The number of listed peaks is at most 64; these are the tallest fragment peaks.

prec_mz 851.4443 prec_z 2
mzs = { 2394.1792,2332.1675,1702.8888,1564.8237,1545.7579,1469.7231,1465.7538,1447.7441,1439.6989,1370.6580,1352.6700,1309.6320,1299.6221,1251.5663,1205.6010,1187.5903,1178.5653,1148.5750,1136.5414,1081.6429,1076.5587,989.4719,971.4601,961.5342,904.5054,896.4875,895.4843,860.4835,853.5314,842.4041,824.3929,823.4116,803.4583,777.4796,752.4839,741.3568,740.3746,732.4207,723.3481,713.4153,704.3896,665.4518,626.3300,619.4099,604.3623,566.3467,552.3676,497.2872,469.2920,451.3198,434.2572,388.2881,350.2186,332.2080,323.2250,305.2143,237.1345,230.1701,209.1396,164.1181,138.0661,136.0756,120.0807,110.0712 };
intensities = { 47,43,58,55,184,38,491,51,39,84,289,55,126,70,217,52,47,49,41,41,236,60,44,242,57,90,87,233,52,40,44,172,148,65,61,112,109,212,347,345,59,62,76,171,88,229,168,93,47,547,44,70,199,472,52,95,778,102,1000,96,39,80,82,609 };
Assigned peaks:
y1	451.3198
y2	566.3467
y3	713.4153
y4	860.4835
y5	961.5342
y6	1076.5587
y7	1205.6010
y8	1352.6700
y9	1465.7538
y10	1564.8237
b2	237.1345
b3	350.2186
b4	497.2872
b5	626.3300
b6	741.3568
b7	842.4041
b8	989.4719
b9	1136.5414
b10	1251.5663
y7-H2O	1187.5903
y9-H2O	1447.7441
b3-H2O	332.2080
b6-H2O	723.3481
b7-H2O	824.3929
b8-H2O	971.4601
a2	209.1396
a4	469.2920
imm(H)	110.0712
imm(F)	120.0807
whole tag	305.2143
Likeliest peptide: HVLFEDTFFDK[TMTpro]
Assignment confidence: firm
Next best: nothing close
PTMs: a TMTpro tag on K11; Elemental formula: C75[13C]7H117N15[15N]2O22; Calculated monoisotopic mass: 1700.8735 Da; Intensity explained: 71%; Neutral mass: 1700.874 Da; Stretches of unproven order: none

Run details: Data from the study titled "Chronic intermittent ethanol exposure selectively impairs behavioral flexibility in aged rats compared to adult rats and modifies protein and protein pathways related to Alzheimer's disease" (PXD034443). Sample organism: Rattus norvegicus. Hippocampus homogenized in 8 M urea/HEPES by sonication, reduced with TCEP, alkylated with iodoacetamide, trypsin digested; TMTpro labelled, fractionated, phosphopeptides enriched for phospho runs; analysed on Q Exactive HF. Conditions of this sample: material: hippocampus; time: young adult (8 weeks old at start); tmt mix: ethanol gavage and water gavage rats; fraction: 21. The protein sample was treated with trypsin for digestion. The mass spectrometer was Q Exactive HF.